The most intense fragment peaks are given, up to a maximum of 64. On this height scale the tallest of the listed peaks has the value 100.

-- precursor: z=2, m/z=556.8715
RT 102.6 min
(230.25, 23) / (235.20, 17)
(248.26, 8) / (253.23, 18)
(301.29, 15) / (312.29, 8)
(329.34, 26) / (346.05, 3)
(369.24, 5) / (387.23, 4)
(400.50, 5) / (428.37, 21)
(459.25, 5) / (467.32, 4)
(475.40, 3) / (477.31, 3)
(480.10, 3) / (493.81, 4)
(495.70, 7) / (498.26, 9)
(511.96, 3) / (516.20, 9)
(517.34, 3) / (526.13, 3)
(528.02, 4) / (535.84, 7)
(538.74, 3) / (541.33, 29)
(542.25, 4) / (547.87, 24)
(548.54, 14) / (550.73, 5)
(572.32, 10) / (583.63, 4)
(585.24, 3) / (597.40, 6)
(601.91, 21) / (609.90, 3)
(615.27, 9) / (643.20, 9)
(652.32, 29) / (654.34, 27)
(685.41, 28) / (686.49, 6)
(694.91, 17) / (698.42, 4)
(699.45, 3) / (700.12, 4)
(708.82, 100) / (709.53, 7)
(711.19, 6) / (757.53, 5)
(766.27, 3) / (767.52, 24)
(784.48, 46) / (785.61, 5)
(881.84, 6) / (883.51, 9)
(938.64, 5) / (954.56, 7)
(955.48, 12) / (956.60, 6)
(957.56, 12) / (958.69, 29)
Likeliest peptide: (tmt)-VVILLNGR
Confidence: 99%
PTMs: a TMT 6/10/11-plex tag on the N-terminus | Formula: C48[13C]4H94N13[15N]O12 | Monoisotopic mass: 1111.7280 Da | Matched intensity: 39% | Cleavages seen: 6 of 7 | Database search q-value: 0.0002 | Order taken from the database: N6-G7
Fragment ions:
* 230.25 = y(4)(2+)
* 301.29 = a(1)
* 329.34 = b(1)
* 346.05 = y(3)
* 428.37 = b(2)
* 459.25 = y(4)
* 541.33 = b(3)
* 542.25 = b(3) iso1
* 547.87 = prec-H2O(2+)
* 572.32 = y(5)
* 654.34 = b(4)
* 685.41 = y(6)
* 686.49 = y(6) iso1
* 767.52 = b(5)
* 784.48 = y(7)
* 785.61 = y(7) iso1
* 938.64 = b(7)

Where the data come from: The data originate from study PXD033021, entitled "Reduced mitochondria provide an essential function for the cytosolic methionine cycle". Derived from Paratrimastix pyriformis. Experimental condition: material: cells; tmt channels: differential centrifugation subcellular fractions (LOPIT). The protein sample was treated with trypsin for digestion. How were the spectra acquired? On Orbitrap Fusion, using CID. The fragment scans are low resolution (about ±0.5 m/z).